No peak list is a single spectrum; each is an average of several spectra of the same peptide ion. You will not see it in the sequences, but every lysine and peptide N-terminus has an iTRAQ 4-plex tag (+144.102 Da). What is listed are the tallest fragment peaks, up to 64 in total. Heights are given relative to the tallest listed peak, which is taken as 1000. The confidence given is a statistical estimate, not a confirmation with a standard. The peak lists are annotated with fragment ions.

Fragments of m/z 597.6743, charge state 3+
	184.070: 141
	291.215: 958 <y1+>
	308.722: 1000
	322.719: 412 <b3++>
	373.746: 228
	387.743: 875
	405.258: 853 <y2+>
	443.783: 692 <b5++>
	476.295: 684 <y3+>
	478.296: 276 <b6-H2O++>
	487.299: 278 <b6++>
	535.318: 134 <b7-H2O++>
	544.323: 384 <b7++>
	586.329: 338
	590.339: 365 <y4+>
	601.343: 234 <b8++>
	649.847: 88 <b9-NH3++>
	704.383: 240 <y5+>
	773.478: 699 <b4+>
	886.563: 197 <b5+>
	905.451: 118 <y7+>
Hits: {"KNLELSNNNANK": "99%"}
Mods: only the fixed ones
Elemental formula: C67[13C]9H131N22[15N]3O24
Theoretical neutral mass: 1790.0012 Da
Explained intensity: 72%
Bond coverage: 9 of 11
Residues the ladder does not order: K1-L3

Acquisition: The sample under study is from Plasmodium falciparum. Fragmentation mode: HCD.